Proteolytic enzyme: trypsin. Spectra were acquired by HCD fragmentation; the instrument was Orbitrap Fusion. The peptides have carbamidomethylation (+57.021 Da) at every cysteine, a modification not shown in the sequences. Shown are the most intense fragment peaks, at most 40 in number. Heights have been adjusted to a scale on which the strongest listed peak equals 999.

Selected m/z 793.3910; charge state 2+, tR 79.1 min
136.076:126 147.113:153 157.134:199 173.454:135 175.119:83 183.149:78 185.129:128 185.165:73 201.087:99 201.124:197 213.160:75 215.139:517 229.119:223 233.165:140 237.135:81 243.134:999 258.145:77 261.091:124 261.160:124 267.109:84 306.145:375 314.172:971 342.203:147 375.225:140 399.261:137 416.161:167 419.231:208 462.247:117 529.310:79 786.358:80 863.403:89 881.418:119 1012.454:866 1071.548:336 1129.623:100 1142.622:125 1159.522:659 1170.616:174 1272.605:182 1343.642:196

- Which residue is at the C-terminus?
  Methionine, i.e. M.

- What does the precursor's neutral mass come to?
  The value is 1584.767 Da, the product of (m/z − 1.00728) and 2.

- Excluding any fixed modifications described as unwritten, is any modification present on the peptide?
  Negative.

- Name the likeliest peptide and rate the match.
  - LEAIFPERDVHEM (prob. 0.99)

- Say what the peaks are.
  157.134 int(AI-CO) | 185.129 int(AI) | 201.087 int(EA) | 215.139 a2 | 233.165 int(IF-CO) | 237.135 int(VH) | 243.134 b2 | 261.091 y2-H2O | 261.160 int(IF) | 267.109 int(HE) | 314.172 b3 | 416.161 y3 | 786.358 y6 | 1012.454 y8 | 1071.548 b9 | 1142.622 a10 | 1159.522 y9 | 1170.616 b10 | 1272.605 y10 | 1343.642 y11

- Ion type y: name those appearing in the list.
  y3, y6, y8, y9, y10 and y11.

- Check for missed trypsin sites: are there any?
  missed=1; after R8.

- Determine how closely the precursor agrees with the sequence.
  m/z calculated: 793.3876. Resulting error: +4.3 ppm.

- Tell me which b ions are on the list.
  b2, b3, b9 and b10.